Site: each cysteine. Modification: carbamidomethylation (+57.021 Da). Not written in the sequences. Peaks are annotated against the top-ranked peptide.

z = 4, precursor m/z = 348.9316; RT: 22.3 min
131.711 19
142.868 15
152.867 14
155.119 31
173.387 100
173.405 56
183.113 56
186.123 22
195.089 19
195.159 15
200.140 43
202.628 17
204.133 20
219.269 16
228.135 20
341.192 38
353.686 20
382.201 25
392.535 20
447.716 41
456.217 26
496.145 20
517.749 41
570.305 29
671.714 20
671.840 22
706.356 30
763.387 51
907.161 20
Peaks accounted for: y_2+ (204.133), y_3+ (341.192), y_4+ (456.217), y_6+ (706.356), y_6++ (353.686), y_7+ (763.387), y_7++ (382.201), y_8++ (447.716), b_2+ (228.135), y_2-H2O+ (186.123), b_10-H2O++ (517.749), a_2+ (200.140), internal GH (195.089)
Candidate: LNIGTMGHIDHGK 99%
Mods: none; Formula: C59H97N19O18S; Mass error: -0.5 ppm; Bonds covered: 7 of 12; Species: Ferrimicrobium acidiphilum; Peptide ends: one end was not made by the enzyme

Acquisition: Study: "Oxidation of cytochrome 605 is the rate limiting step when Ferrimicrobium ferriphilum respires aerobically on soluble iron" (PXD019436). Taxon: Ferrimicrobium acidiphilum DSM 19497. Recorded for this sample: run type: fraction series; strain: DSM 19497; material: cells; fraction: basic reverse phase fraction 09. Protein digestion was performed with trypsin. Recorded with HCD fragmentation (instrument: Orbitrap Fusion).